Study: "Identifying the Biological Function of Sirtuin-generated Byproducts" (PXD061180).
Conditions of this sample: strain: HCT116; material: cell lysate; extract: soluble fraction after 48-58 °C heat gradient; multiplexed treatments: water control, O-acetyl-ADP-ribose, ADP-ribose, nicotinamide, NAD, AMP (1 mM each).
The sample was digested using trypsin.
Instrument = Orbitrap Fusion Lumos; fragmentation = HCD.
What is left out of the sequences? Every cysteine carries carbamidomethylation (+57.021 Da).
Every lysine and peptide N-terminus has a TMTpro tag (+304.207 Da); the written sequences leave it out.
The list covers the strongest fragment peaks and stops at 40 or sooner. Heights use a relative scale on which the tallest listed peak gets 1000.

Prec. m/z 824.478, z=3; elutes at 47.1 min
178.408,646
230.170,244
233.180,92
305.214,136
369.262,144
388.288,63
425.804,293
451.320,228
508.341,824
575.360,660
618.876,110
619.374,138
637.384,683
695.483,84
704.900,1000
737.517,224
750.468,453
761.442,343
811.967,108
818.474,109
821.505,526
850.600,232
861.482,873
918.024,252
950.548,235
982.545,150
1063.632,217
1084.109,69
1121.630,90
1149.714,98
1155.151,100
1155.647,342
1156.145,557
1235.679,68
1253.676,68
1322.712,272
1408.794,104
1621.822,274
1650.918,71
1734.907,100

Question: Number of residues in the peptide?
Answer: 15 residues in total.

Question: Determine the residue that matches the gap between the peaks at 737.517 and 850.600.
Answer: The two peaks differ by 113.083; this matches leucine or isoleucine (L/I), residue mass 113.084.

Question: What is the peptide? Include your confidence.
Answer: KLPSDSGDLEALEGK (99%)

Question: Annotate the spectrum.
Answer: intact tag 305.214, b1^2+ 369.262, b2^2+ 425.804, y1 451.320, y2 508.341, b5^2+ 575.360, b6^2+ 618.876, y3-18 619.374, y3 637.384, b8^2+ 704.900, b1 737.517, y4 750.468, b9^2+ 761.442, parent-18^3+ 818.474, y5 821.505, b2 850.600, b11^2+ 861.482, b12^2+ 918.024, y6 950.548, b13^2+ 982.545, y7 1063.632, b5 1149.714, y9 1235.679, y10 1322.712, b8 1408.794, y13 1621.822, b10 1650.918, y14 1734.907

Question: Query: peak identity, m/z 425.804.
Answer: Assignment for m/z 425.804: b2^2+, i.e. the first 2 residues (KL), charge 2+.